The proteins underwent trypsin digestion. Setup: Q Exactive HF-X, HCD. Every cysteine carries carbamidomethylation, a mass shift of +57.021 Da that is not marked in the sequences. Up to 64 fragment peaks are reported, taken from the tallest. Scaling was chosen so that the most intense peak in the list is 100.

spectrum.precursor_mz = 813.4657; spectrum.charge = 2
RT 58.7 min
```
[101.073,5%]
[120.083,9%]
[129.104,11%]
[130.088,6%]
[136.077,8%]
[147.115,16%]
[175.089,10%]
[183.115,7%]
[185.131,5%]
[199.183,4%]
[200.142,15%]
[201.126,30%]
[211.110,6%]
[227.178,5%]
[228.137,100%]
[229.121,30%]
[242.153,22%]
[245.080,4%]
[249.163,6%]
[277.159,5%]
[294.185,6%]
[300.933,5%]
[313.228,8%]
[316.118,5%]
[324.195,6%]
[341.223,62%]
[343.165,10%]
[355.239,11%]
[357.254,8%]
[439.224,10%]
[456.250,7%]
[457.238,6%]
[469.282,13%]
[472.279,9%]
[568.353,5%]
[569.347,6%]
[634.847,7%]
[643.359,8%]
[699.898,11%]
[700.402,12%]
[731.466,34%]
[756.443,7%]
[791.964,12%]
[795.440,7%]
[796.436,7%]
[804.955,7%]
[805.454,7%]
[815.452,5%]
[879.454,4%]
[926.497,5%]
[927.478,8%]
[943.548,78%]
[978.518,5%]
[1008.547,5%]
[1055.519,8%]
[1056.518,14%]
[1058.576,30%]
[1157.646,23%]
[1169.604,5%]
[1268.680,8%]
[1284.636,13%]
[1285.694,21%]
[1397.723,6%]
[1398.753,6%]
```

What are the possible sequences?
1. [Carbamyl]-ALLQVDPDFRAPLK	85%

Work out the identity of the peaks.
- Imm-Q, 101.073
- Imm-F, 120.083
- y1-18, 129.104
- y1-17, 130.088
- y1, 147.115
- internal-LL-28, 199.183
- a2, 200.142
- internal-LL, 227.178
- b2, 228.137
- internal-LQ, 242.153
- a3, 313.228
- b3, 341.223
- internal-QVD, 343.165
- internal-LLQ, 355.239
- y3, 357.254
- internal-LQVD, 456.250
- b4, 469.282
- y8^2+, 472.279
- b5, 568.353
- y11-17^2+, 634.847
- y11^2+, 643.359
- y12^2+, 699.898
- y12^2+ 13C, 700.402
- y6, 731.466
- y13^2+, 756.443
- parent-17^2+, 804.955
- parent-17^2+ 13C, 805.454
- y8, 943.548
- y9, 1058.576
- y10, 1157.646
- y11-17, 1268.680

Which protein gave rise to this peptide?
Small ribosomal subunit protein uS9 (rpsI, A0AAW9JXT7, Carnobacterium maltaromaticum), residues 86 to 99.

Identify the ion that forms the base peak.
That's b2 at m/z 228.137, in other words the first 2 residues (AL), charge 1+.